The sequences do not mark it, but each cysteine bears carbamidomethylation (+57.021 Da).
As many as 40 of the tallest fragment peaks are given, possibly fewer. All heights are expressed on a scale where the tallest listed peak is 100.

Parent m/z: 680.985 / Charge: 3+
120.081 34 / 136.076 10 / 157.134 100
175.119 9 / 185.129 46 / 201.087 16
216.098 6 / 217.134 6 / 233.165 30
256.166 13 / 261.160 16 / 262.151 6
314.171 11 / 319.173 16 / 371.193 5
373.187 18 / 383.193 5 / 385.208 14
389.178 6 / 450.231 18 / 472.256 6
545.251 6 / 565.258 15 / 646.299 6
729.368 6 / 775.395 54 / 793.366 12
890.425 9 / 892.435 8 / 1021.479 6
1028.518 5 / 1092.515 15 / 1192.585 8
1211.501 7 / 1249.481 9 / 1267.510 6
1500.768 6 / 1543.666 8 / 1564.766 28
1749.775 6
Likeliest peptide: AIAELGIYPAVDPLDSTSR with an iron(III) ion in place of three protons (+52.911 Da); the site is not settled
Match probability: 0.90
Source protein: ATP synthase F(1) complex subunit beta, mitochondrial (ATP5F1B, P06576)
Organism: Homo sapiens
Ions assigned:
| m/z | ion |
|---|---|
| 136.08 | imm(Y) |
| 157.13 | a2 |
| 175.12 | y1 |
| 185.13 | b2 |
| 201.09 | int AE |
| 256.17 | b3 |
| 262.15 | y2 |
| 314.17 | int IAE |
| 371.19 | int AELG |
| 385.21 | b4 |
| 450.23 | y4 |
| 565.26 | y5 |
| 775.40 | y7 |
| 1543.67 | y14 |

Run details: Derived from Homo sapiens. Conditions of this sample: strain: HEK293; material: cell lysate pull-down (bound fraction); extract: nanotrap immunoprecipitation. Digestion: trypsin. Acquisition instrument: Q Exactive HF. Peaks come from MaxQuant's processed lists, in which most multiply charged fragments are given as 1+.